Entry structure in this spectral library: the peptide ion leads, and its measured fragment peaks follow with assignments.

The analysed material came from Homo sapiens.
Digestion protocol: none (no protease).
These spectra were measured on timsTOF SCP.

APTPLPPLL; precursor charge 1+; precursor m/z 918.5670
252.136:2
270.147:2 [b3]
283.183:1
298.220:2
308.201:2 [internal PLP]
312.192:2 [internal TPL]
323.180:2
342.243:5 [y3]
344.239:1
349.190:1 [b4-18]
354.219:1
367.200:3 [b4]
381.254:2
383.227:3
403.217:2
409.257:2
421.286:2 [y4-18]
430.216:1
435.253:1
439.293:100 [y4]
442.243:1
445.254:1
452.289:10 [a5]
454.273:2
462.275:2 [b5-18]
478.309:1
480.282:9 [b5]
490.272:2
498.265:2
517.258:1
528.125:1
530.283:4
531.048:1
535.356:2
539.339:2
548.350:2
549.326:2
559.324:2 [b6-18]
577.334:7 [b6]
583.348:2
597.392:2
611.377:4
619.386:3
631.366:1
632.357:2
645.405:3
647.185:2
649.426:18 [y6]
671.360:1
674.341:2
676.360:2
732.456:3 [y7-18]
742.474:1
750.479:6 [y7]
760.481:2
769.356:2
771.451:1
787.472:3 [b8]
805.468:2
852.461:1
875.381:1
881.504:2
883.539:1
900.436:3
Posterior probability: 0.99